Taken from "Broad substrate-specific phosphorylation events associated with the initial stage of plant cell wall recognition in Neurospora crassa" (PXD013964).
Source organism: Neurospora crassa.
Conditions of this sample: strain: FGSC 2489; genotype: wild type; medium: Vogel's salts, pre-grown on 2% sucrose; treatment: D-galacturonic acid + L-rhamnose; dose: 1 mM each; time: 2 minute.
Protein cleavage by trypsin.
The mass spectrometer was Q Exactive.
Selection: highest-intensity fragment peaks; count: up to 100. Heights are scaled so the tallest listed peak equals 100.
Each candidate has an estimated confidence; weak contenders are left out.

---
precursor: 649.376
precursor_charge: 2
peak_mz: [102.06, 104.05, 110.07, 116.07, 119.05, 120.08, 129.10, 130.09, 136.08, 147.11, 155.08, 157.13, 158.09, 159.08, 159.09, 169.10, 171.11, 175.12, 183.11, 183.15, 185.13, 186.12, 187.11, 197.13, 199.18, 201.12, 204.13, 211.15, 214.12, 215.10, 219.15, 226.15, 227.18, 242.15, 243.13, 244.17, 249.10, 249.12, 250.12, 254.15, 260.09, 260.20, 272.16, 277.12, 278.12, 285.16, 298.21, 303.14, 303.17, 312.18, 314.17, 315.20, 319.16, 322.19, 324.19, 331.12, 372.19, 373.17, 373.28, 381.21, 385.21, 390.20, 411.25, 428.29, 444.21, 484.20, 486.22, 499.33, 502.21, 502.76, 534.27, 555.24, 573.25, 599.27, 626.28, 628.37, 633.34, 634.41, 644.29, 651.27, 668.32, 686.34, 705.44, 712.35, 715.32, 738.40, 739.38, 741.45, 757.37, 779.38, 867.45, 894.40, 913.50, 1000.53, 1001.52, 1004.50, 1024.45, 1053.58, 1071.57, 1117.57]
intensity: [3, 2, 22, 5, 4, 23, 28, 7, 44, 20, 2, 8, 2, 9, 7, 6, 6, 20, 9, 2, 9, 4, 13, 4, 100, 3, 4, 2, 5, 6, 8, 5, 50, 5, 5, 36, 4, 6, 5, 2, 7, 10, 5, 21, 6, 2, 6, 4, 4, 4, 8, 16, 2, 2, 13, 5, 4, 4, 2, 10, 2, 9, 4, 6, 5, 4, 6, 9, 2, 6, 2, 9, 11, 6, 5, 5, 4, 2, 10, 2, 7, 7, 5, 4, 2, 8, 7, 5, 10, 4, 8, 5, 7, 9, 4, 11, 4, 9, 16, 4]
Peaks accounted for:
  199.18 a2
  227.18 b2
  244.17 y2
  129.10 y1-H2O
  147.11 y1
  315.20 y3
  1071.57 y11
  1000.53 y10
  499.33 y5
  314.17 internal LEA
  913.50 y9
  130.09 y1-NH3
  260.09 internal SGD
  298.21 b3
  428.29 y4
  226.15 y2-H2O
  628.37 y6
  272.16 internal LAS
  331.12 internal ASGD
  741.45 y7
  373.17 internal SGDL
  102.06 E immonium
  254.15 internal LAS-H2O
  385.21 internal EALA
Putative peptide: ILASGDLEALAPK
Conf.: fairly confident, 90%
Monoisotopic mass: 1296.7289 Da; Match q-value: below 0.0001; Observed mass: 1296.737 Da; Order not fixed by the main ion series: G5-D6